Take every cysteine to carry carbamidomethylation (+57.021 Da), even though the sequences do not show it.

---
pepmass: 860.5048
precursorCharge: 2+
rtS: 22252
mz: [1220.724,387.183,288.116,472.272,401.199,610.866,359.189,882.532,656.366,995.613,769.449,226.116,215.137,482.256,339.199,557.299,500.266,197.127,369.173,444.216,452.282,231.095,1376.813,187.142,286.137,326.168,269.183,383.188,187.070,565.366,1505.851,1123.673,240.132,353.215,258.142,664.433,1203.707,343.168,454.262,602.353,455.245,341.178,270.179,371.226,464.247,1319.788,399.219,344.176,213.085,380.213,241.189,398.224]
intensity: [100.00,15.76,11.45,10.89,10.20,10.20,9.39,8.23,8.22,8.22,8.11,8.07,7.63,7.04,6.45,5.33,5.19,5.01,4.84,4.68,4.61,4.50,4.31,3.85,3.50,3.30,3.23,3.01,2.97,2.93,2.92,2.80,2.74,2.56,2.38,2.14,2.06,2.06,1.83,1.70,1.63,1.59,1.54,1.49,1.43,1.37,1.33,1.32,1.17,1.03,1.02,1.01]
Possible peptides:
1) ITEGVPQLLIVLTAD(-18.01)R: medium, 80%
2) ITEGVPQLLIVLT(-18.01)ADR: very low, 5%
Localization is not certain.
Taxon: Homo sapiens
Assigned peaks for the first candidate:
m/z 187.070: internal EG
m/z 187.142: a2
m/z 197.127: b2-H2O
m/z 213.085: internal TE-H2O
m/z 215.137: b2
m/z 226.116: internal PQ
m/z 231.095: internal TE
m/z 286.137: internal EGV
m/z 288.116: internal TEG
m/z 326.168: b3-H2O
m/z 339.199: internal PQL
m/z 343.168: y3
m/z 344.176: b3
m/z 383.188: b4-H2O
m/z 387.183: internal TEGV
m/z 401.199: b4
m/z 444.216: y4
m/z 452.282: internal PQLL
m/z 472.272: a5
m/z 482.256: b5-H2O
m/z 500.266: b5
m/z 557.299: y5
m/z 565.366: internal PQLLI
m/z 602.353: y11-NH3++
m/z 610.866: y11++
m/z 656.366: y6
m/z 664.433: internal PQLLIV
m/z 769.449: y7
m/z 882.532: y8
m/z 995.613: y9
m/z 1123.673: y10
m/z 1203.707: y11-NH3
m/z 1220.724: y11
m/z 1319.788: y12
m/z 1376.813: y13
m/z 1505.851: y14

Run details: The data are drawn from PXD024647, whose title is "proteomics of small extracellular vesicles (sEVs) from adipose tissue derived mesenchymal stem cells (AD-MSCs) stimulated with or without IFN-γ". The sample under study is from Homo sapiens. Experimental condition: strain: adipose tissue-derived mesenchymal stem cells (passage 4); material: small extracellular vesicles from culture supernatant; treatment: interferon gamma pre-conditioning; medium: serum-free advanced DMEM with GlutaMAX; time: 48 h conditioning; extract: ultracentrifugation-enriched small extracellular vesicles, tryptic digest. For digestion, trypsin was used. The instrument was Q Exactive HF.